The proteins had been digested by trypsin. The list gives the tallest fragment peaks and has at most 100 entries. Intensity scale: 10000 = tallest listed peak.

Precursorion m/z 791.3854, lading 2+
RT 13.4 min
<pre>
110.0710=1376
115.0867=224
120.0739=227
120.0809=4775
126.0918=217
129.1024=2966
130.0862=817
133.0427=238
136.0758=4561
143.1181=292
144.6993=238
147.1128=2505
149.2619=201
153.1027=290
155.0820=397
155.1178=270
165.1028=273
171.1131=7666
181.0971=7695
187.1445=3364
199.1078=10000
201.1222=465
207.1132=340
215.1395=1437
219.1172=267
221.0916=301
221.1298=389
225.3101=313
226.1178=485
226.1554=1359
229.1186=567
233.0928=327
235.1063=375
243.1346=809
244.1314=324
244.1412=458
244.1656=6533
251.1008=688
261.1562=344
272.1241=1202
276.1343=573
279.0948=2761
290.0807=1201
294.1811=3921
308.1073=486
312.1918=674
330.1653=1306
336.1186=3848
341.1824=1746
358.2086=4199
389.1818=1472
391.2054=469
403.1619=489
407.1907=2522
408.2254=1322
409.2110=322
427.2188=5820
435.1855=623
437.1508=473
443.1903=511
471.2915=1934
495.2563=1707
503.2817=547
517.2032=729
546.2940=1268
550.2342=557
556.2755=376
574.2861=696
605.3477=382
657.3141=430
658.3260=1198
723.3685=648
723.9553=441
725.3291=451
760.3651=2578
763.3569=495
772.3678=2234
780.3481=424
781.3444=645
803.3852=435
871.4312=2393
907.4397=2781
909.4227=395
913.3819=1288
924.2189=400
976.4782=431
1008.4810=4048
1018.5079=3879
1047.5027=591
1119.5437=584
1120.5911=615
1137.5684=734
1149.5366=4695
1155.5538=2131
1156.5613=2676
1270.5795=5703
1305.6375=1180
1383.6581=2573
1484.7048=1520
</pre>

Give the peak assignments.
mz,ion
120.0809,imm. F
129.1024,y1-H2O
130.0862,y1-NH3
133.0427,imm. C(cam)
147.1128,y1
171.1131,a2
181.0971,b2-H2O
187.1445,int. TI-CO
199.1078,b2
201.1222,int. ID-CO
215.1395,int. TI
226.1554,y2-H2O
229.1186,int. ID
243.1346,int. EI
244.1656,y2
290.0807,int. C[Carbamidomethyl]E
294.1811,b3-H2O
308.1073,int. FC[Carbamidomethyl]
312.1918,b3
330.1653,int. TID
341.1824,y3-NH3
358.2086,y3
403.1619,int. C[Carbamidomethyl]EI
409.2110,b4-H2O
427.2188,b4
437.1508,int. FC[Carbamidomethyl]E
471.2915,y4
517.2032,int. C[Carbamidomethyl]EIN
546.2940,a5
550.2342,int. FC[Carbamidomethyl]EI
556.2755,b5-H2O
574.2861,b5
760.3651,y6
907.4397,y7
1008.4810,y8
1155.5538,y9
1156.5613,y9 iso1
1270.5795,y10
1383.6581,y11
1484.7048,y12

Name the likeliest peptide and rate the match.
{"PTIDFTFC[Carbamidomethyl]EINPK": "99%"}
Another precursor seems to contribute: YDGVMFVNYSNFK [z=2] - b2 279.0948, b3 336.1186, y3 408.2254, b4 435.1855, y4 495.2563, y5 658.3260, y6 772.3678, y7 871.4312, y8 1018.5079, y9 1149.5366, y11 1305.6375